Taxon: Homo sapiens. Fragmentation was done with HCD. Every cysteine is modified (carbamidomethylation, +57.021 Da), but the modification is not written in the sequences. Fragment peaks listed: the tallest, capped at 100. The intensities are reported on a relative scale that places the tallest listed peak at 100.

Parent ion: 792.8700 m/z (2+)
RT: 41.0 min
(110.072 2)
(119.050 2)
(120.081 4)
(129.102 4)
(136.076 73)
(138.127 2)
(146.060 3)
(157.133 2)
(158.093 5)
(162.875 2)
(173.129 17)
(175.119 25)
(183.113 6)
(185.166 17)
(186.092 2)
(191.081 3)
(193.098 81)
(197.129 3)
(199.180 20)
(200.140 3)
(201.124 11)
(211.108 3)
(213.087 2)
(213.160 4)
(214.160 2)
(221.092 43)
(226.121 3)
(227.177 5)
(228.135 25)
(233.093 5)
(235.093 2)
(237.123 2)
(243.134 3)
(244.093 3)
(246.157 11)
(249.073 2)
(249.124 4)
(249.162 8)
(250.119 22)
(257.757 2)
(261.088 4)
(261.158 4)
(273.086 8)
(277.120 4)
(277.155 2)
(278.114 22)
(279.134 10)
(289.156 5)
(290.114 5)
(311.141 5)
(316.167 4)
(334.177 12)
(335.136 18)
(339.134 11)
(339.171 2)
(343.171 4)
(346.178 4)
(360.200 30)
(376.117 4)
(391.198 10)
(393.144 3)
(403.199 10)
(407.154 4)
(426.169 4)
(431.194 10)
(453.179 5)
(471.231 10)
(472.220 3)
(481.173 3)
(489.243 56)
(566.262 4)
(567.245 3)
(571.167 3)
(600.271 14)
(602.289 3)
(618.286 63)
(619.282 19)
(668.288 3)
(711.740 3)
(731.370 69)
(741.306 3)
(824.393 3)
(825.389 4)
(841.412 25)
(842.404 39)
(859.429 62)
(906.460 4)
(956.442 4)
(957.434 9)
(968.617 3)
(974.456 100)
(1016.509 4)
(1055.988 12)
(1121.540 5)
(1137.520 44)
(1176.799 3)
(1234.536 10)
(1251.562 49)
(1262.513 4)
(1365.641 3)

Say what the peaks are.
175.119 is y1 +R | 246.157 is y2 +A | 360.200 is y3 +N | 489.243 is y4 +E | 618.286 is y5 +E | 731.370 is y6 +L | 859.429 is y7 +Q | 974.456 is y8 +D | 1137.520 is y9 +Y | 1251.562 is y10 +N | 221.092 is b2 +GY | 334.177 is b3 +I | 158.093 is y1-NH3 | 343.171 is y3-NH3 | 471.231 is y4-H2O | 472.220 is y4-NH3 | 600.271 is y5-H2O | 841.412 is y7-H2O | 842.404 is y7-NH3 | 956.442 is y8-H2O | 957.434 is y8-NH3 | 1234.536 is y10-NH3 | 316.167 is b3-H2O | 431.194 is b4-NH3 | 193.098 is a2 | 200.140 is internal-IN-CO | 228.135 is internal-IN | 243.134 is internal-LE | 244.093 is internal-DQ | 249.162 is internal-YI-CO | 250.119 is internal-NY-CO | 277.155 is internal-YI | 278.114 is internal-NY | 391.198 is internal-YIN | 393.144 is internal-NYD | 136.076 is imm Y

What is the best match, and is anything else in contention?
GYINYDQLEENAR
Assignment confidence: 99%

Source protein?
Serine hydroxymethyltransferase, cytosolic (SHMT1, P34896), residues 179 to 191.